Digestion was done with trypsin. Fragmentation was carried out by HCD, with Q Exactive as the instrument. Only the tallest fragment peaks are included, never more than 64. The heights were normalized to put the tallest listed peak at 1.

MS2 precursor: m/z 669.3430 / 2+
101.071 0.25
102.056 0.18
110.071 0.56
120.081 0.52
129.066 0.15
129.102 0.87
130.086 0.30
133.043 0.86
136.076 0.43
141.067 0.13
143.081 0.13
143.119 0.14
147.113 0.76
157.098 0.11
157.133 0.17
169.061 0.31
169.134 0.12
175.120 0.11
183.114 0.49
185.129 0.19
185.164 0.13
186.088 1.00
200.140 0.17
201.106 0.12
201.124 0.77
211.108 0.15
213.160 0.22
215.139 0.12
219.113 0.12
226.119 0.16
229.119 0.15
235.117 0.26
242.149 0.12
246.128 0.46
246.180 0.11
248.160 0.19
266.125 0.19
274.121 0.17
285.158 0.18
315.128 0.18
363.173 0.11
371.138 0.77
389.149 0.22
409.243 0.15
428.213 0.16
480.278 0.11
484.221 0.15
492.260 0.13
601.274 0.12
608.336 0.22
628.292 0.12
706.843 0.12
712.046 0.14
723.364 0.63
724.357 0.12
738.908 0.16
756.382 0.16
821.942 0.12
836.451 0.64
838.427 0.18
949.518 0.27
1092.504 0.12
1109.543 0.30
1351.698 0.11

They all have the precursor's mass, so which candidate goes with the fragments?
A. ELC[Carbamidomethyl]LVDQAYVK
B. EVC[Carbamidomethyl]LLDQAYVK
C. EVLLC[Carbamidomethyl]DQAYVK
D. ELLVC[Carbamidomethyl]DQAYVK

B
Counting the matched b and y ions gives 7 for A, 11 for B, 8 for C and 7 for D.

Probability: 0.99
Assignments:
101.071	imm(Q)
102.056	a1
129.102	y1-H2O
130.086	y1-NH3
133.043	imm(C(cam))
136.076	imm(Y)
147.113	y1
201.124	a2
211.108	b2-H2O
229.119	b2
246.180	y2
315.128	DQA internal
371.138	b3-H2O
389.149	b3
409.243	y3
428.213	LDQA internal
480.278	y4
484.221	b4-H2O
608.336	y5
723.364	y6
836.451	y7
949.518	y8
1092.504	b9